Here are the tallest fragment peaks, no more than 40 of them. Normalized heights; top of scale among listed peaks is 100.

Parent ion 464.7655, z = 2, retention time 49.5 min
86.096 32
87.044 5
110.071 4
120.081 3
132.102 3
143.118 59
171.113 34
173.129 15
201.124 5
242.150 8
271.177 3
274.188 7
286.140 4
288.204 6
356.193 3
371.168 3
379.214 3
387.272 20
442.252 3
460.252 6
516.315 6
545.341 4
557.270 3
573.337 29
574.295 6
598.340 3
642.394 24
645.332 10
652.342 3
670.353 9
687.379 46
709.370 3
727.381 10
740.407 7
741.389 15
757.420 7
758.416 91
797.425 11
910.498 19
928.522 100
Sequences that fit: {"GLANGEVRI": "99%"}
Modified residues: none
Chemical formula: C39H69N13O13
Theoretical neutral mass: 927.5138 Da
Error: +2.9 ppm
Matched intensity: 77%
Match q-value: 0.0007
Protein: BBSome complex member BBS1 (BBS1, Q8NFJ9)
Precursor neutral mass: 927.516 Da
Explained peaks:
86.10,imm L/I
132.10,y1
143.12,a2
171.11,b2
242.15,b3
271.18,y2-NH3
286.14,int. GEV
288.20,y2
356.19,b4
387.27,y3
516.32,y4
573.34,y5
670.35,y6-NH3
687.38,y6
740.41,y7-H2O
741.39,y7-NH3
758.42,y7
797.43,b8
928.52,precursor

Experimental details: Sample: Homo sapiens. Sample details: run type: fraction series; strain: SK-N-MC expressing HLA-A*02:01; material: cells; health: Ewing sarcoma; treatment: untreated; extract: HLA class I peptides (bb7.2 immunoprecipitation); fraction: 8. No protease step here; the peptides were measured undigested. What were the spectra measured on? Orbitrap Fusion.